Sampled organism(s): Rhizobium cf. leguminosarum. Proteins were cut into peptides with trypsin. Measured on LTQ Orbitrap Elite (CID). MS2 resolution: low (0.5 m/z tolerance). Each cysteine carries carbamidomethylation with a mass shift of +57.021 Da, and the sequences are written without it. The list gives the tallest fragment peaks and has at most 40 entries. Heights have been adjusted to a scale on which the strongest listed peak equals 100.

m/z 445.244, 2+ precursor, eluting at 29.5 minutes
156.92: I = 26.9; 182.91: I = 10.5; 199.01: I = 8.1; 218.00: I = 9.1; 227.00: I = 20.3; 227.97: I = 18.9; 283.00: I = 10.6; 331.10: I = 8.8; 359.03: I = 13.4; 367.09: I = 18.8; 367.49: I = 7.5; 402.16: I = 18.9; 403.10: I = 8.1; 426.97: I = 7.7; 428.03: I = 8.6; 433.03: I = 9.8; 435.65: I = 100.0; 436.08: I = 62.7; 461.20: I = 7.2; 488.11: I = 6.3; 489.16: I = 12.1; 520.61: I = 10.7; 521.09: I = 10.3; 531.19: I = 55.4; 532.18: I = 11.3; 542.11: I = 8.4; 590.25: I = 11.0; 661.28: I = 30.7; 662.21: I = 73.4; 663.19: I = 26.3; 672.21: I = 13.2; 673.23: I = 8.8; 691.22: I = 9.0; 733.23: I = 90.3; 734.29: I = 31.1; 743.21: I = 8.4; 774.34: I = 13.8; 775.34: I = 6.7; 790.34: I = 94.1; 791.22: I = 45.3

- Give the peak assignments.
  156.92 -> b2 | 218.00 -> y2 | 227.97 -> b3 | 331.10 -> y3 | 359.03 -> b4 | 367.09 -> y7^2 | 402.16 -> y4 | 436.08 -> precursor-H2O^2 | 488.11 -> b5 | 531.19 -> y5 | 532.18 -> y5 iso1 | 662.21 -> y6 | 663.19 -> y6 iso1 | 672.21 -> b7 | 733.23 -> y7 | 734.29 -> y7 iso1 | 743.21 -> b8 | 790.34 -> y8 | 791.22 -> y8 iso1

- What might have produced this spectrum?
  VGAMEAIAK 99%